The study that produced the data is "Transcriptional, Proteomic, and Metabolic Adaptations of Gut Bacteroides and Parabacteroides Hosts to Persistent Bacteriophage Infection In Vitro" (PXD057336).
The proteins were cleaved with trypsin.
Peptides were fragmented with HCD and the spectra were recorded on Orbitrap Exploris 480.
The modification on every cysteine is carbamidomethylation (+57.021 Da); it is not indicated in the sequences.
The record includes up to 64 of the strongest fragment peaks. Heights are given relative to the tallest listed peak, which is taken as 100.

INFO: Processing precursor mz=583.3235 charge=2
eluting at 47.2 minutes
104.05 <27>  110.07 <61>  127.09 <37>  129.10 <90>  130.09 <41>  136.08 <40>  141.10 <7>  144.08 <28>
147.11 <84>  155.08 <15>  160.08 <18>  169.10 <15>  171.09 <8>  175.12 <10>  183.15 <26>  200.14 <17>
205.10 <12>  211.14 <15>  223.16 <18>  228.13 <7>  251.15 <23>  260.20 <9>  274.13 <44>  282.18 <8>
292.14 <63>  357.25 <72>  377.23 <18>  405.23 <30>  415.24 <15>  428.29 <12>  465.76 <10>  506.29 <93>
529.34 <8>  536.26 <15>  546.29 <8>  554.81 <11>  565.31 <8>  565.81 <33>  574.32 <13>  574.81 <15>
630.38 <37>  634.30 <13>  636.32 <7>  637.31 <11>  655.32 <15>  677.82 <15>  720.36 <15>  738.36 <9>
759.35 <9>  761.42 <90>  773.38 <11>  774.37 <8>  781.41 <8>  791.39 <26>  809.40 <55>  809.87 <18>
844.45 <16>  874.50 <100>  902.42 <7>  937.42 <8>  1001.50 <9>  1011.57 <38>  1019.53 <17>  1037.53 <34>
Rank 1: GPHLMTTAPIK (99%)
Molecular formula: C52H88N14O14S | Theoretical neutral mass: 1164.6325 Da | Explained intensity: 70% | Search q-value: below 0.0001 | Precursor neutral mass: 1164.632 Da
Fragment matches:
  147.11 y1
  260.20 y2
  357.25 y3
  428.29 y4
  529.34 y5
  630.38 y6
  761.42 y7
  1011.57 y9
  506.29 y9^2
  554.81 y10^2
  155.08 b2
  292.14 b3
  405.23 b4
  536.26 b5
  637.31 b6
  738.36 b7
  809.40 b8
  1019.53 b10
  129.10 y1-H2O
  130.09 y1-NH3
  274.13 b3-H2O
  791.39 b8-H2O
  127.09 a2
  377.23 a4
  781.41 a8
  574.32 prec-H2O^2
  574.81 prec-NH3^2
  141.10 internal-AP-CO
  169.10 internal-AP
  183.15 internal-PI-CO
  211.14 internal-PI
  223.16 internal-HL-CO
  251.15 internal-HL
  282.18 internal-API
  104.05 immonium M
  110.07 immonium H
Apparently also in the isolation window: MTYSHEVEHMCVVK, charge 3, m/z 583.93; its peaks: y5 636.32, y6 773.38, y7 902.42, y8 1001.50